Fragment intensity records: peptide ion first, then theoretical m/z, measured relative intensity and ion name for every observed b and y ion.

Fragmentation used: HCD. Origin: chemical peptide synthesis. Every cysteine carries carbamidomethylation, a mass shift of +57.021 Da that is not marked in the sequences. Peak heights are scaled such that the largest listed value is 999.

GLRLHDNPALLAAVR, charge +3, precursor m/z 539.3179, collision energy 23
1087.601|9 "b10"
1039.589|6 "y10"
974.517|13 "b9"
924.562|26 "y9"
810.520|169 "y8"
806.427|147 "b7"
721.417|6 "b14++"
713.467|87 "y7"
692.384|64 "b6"
671.883|24 "b13++"
645.370|2 "y12++"
642.430|484 "y6"
636.365|67 "b12++"
600.846|182 "b11++"
588.828|11 "y11++"
577.357|50 "b5"
544.304|578 "b10++"
529.346|547 "y5"
520.298|15 "y10++"
487.762|999 "b9++"
462.785|42 "y9++"
452.243|289 "b8++"
440.298|9 "b4"
416.262|371 "y4"
405.763|356 "y8++"
403.717|633 "b7++"
346.696|122 "b6++"
345.224|105 "y3"
327.214|9 "b3"
321.719|12 "y6++"
289.182|25 "b5++"
274.187|21 "y2"
265.176|18 "y5++"
175.119|28 "y1"

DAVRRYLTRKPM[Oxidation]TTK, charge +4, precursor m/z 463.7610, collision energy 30
630.370|39 "b10++"
627.847|61 "y10++"
569.310|999 "b14+++"
546.316|43 "y9++"
535.628|97 "b13+++"
501.945|82 "b12+++"
470.934|44 "y11+++"
442.241|40 "b4"
439.250|130 "y7++"
437.748|38 "b7++"
420.583|96 "b10+++"
381.206|24 "b6++"
377.884|97 "b9+++"
299.675|132 "b5++"
248.160|82 "y2"
187.071|52 "b2"
147.113|440 "y1"

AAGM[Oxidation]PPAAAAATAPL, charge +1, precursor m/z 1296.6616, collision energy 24
1225.625|1 "y14"
1165.567|14 "b14"
1154.587|39 "y13"
1097.566|10 "y12"
1068.514|999 "b13"
997.477|223 "b12"
950.531|335 "y11"
896.429|211 "b11"
853.478|7 "y10"
825.392|183 "b10"
754.355|187 "b9"
685.388|7 "y8"
683.318|139 "b8"
614.351|4 "y7"
612.281|62 "b7"
543.314|2 "y6"
541.244|14 "b6"
472.277|1 "y5"
444.191|14 "b5"
347.138|11 "b4"
300.192|1 "y3"
229.155|4 "y2"
200.103|1 "b3"

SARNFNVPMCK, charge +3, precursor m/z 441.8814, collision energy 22
789.400|88 "b7"
748.348|9 "y6"
690.332|393 "b6"
634.305|46 "y5"
618.802|5 "y10++"
583.284|13 "y9++"
576.289|39 "b5"
535.237|999 "y4"
509.250|2 "b9++"
443.730|6 "b8++"
438.184|95 "y3"
429.220|19 "b4"
395.204|112 "b7++"
345.670|218 "b6++"
317.656|12 "y5++"
315.178|4 "b3"
307.143|90 "y2"
288.648|10 "b5++"
268.122|296 "y4++"
159.076|8 "b2"
147.113|20 "y1"

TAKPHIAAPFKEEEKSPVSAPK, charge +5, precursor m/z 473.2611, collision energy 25
790.457|131 "b8"
786.917|106 "y14++"
775.404|109 "b14++"
688.037|163 "y19+++"
685.388|197 "y7"
664.856|125 "y12++"
610.000|120 "y17+++"
600.809|412 "y11++"
598.356|340 "y6"
588.981|270 "b16+++"
572.305|694 "y16+++"
559.970|464 "b15+++"
536.288|219 "y10++"
535.299|578 "b5"
524.947|566 "y14+++"
517.793|130 "b10++"
517.272|165 "b14+++"
501.303|260 "y5"
474.258|236 "b13+++"
471.766|187 "y9++"
444.259|185 "b9++"
431.243|52 "b12+++"
402.235|999 "y4"
395.732|380 "b8++"
360.214|256 "b7++"
343.198|343 "y7++"
324.695|242 "b6++"
315.203|66 "y3"
299.682|859 "y6++"
268.153|207 "b5++"
251.155|286 "y5++"
244.166|571 "y2"
173.092|307 "b2"
147.113|305 "y1"

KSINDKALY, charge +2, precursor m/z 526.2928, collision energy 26
923.483|463 "y8"
870.504|178 "b8"
836.451|168 "y7"
757.420|364 "b7"
723.367|150 "y6"
686.383|227 "b6"
609.324|75 "y5"
558.288|162 "b5"
494.297|62 "y4"
443.261|24 "b4"
435.756|999 "b8++"
418.729|13 "y7++"
379.214|131 "b7++"
366.202|25 "y3"
343.695|10 "b6++"
329.218|77 "b3"
295.165|402 "y2"
216.134|90 "b2"
182.081|299 "y1"

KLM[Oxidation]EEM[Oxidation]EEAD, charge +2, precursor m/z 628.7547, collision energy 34
1123.465|19 "b9"
1052.427|384 "b8"
923.385|559 "b7"
794.342|429 "b6"
647.307|314 "b5"
610.202|19 "y5"
562.236|14 "b9++"
526.717|86 "b8++"
518.264|142 "b4"
463.167|8 "y4"
462.196|254 "b7++"
397.675|337 "b6++"
389.222|276 "b3"
334.124|31 "y3"
324.157|65 "b5++"
242.186|78 "b2"
205.082|999 "y2"
134.045|641 "y1"

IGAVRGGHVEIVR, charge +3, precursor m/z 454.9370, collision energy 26
976.532|1 "b10"
866.484|4 "y8"
752.441|2 "y6"
748.421|68 "b8"
625.360|999 "y12++"
615.382|91 "y5"
611.362|13 "b7"
596.849|153 "y11++"
594.846|3 "b12++"
561.331|36 "y10++"
545.312|13 "b11++"
516.314|165 "y4"
511.796|16 "y9++"
497.319|2 "b5"
488.770|50 "b10++"
433.746|5 "y8++"
424.248|49 "b9++"
405.235|1 "y7++"
387.271|57 "y3"
376.724|13 "y6++"
374.714|158 "b8++"
308.195|22 "y5++"
274.187|10 "y2"
242.150|9 "b3"
175.119|26 "y1"
171.113|34 "b2"

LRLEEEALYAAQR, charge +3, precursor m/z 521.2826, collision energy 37
1188.626|1 "b10"
1117.589|14 "b9"
954.525|222 "b8"
921.479|4 "y8"
841.441|552 "b7"
792.436|47 "y7"
770.404|486 "b6"
721.399|166 "y6"
641.362|180 "b5"
608.315|999 "y5"
512.319|98 "b4"
477.766|2 "b8++"
445.252|956 "y4"
421.224|24 "b7++"
385.706|34 "b6++"
383.277|18 "b3"
374.215|464 "y3"
361.203|1 "y6++"
321.184|15 "b5++"
304.661|39 "y5++"
303.178|92 "y2"
270.192|44 "b2"
256.663|5 "b4++"
223.130|8 "y4++"
187.611|3 "y3++"
175.119|213 "y1"

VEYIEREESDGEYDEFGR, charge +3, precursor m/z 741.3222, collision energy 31
1436.618|37 "b12"
1087.433|43 "y9"
1061.945|234 "y17++"
1048.495|63 "b8"
997.424|999 "y16++"
972.406|175 "y8"
915.892|292 "y15++"
915.384|50 "y7"
859.350|190 "y14++"
794.829|100 "y13++"
786.342|295 "y6"
623.278|224 "y5"
508.251|203 "y4"
392.182|97 "b3"
379.209|105 "y3"
232.140|32 "y2"
229.118|507 "b2"
175.119|115 "y1"

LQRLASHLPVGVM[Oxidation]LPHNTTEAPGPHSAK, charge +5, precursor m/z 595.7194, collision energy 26
979.991|11 "y19++"
930.457|59 "y18++"
919.547|83 "b8"
893.448|12 "y9"
852.412|11 "y16++"
806.463|67 "b7"
778.894|15 "y15++"
764.405|14 "y8"
761.407|59 "b21+++"
737.728|80 "b20+++"
723.709|12 "y21+++"
722.352|31 "y14++"
709.900|10 "b13++"
694.714|18 "b19+++"
693.368|108 "y7"
686.014|330 "y20+++"
673.826|8 "y13++"
669.404|17 "b6"
661.031|8 "b18+++"
653.663|10 "y19+++"
636.383|10 "b12++"
620.640|24 "y18+++"
596.315|999 "y6"
558.338|18 "b10++"
548.275|8 "y11++"
539.294|31 "y5"
508.804|8 "b9++"
481.904|8 "y14+++"
473.603|6 "b13+++"
460.277|311 "b8++"
442.241|6 "y4"
403.735|297 "b7++"
382.706|45 "y8++"
347.188|176 "y7++"
305.182|8 "y3"
270.150|17 "y5++"
242.150|8 "b2"
218.150|4 "y2"
147.113|20 "y1"

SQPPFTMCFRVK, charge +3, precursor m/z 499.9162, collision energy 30
1185.591|49 "y9"
1088.538|46 "y8"
941.470|74 "y7"
840.422|33 "y6"
709.381|40 "y5"
641.825|999 "y10++"
593.299|272 "y9++"
549.351|16 "y4"
544.773|26 "y8++"
471.238|7 "y7++"
246.181|8 "y2"
216.098|191 "b2"
147.113|41 "y1"